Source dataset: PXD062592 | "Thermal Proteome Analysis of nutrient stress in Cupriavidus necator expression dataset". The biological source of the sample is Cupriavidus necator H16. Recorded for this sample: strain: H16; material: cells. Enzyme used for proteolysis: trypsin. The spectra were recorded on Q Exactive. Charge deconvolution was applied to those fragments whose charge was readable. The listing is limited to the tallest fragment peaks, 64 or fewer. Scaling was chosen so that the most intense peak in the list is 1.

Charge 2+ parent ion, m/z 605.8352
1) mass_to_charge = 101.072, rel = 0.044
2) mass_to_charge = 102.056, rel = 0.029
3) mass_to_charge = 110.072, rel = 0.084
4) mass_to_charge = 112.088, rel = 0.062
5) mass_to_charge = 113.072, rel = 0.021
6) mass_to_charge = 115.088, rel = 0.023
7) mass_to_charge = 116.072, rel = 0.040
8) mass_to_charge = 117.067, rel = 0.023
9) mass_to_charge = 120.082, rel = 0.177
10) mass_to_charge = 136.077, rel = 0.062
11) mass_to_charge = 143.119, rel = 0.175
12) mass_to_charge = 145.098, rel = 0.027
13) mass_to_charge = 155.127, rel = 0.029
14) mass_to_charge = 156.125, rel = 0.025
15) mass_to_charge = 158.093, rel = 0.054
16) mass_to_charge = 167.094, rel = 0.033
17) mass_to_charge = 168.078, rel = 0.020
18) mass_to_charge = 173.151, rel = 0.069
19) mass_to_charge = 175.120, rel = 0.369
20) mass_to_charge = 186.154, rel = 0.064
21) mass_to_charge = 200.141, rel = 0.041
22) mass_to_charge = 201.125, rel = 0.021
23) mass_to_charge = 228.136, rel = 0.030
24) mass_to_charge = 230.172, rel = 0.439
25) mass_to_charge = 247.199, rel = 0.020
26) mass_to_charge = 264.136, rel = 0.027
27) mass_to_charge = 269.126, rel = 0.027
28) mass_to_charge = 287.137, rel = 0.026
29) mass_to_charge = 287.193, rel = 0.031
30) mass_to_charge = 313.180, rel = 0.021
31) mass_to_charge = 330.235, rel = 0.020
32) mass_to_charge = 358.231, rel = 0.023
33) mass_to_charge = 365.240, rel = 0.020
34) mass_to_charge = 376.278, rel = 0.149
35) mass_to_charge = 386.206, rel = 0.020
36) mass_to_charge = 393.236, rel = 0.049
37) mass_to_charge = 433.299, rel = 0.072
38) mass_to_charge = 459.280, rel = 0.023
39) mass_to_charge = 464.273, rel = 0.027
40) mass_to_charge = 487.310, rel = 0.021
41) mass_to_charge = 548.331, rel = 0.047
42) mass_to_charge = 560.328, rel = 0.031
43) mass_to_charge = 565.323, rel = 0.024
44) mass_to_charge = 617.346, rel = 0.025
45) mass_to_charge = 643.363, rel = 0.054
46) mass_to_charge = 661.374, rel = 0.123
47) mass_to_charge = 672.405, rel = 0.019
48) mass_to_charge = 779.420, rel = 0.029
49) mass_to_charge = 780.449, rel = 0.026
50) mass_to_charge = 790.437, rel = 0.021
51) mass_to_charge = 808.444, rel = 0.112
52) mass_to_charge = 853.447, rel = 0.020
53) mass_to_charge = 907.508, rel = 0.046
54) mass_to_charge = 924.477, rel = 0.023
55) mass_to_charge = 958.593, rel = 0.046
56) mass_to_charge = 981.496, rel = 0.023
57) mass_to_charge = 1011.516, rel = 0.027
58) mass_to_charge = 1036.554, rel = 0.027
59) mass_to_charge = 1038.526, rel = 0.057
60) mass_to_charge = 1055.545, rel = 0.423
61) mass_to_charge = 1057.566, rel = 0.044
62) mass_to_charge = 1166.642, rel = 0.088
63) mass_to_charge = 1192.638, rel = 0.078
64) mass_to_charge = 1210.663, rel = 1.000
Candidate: [TMT6plex]-GATTTFVER (confident)
PTMs: a TMT 6/10/11-plex tag on the N-terminus | Molecular formula: C50[13C]4H88N13[15N]O17 | Precursor mass error: +0.2 ppm | Explained intensity: 56% | Bonds covered: 8 of 8 | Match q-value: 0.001 | Protein: Sulfate-binding protein (cysP, Q0K9H7) | Protein positions: 196-204 | Organism: Cupriavidus necator | Order not fixed by the main ion series: none
Explained peaks: 175.12 is y1; 853.45 is y7; 924.48 is y8; 287.19 is b1; 358.23 is b2; 459.28 is b3; 560.33 is b4; 661.37 is b5; 808.44 is b6; 907.51 is b7; 1036.55 is b8; 158.09 is y1-NH3; 287.14 is y2-NH3; 386.21 is y3-NH3; 643.36 is b5-H2O; 790.44 is b6-H2O; 330.24 is a2; 780.45 is a6; 1210.66 is precursor; 102.06 is Imm-E; 112.09 is Imm-R-NH3; 120.08 is Imm-F; 230.17 is whole tag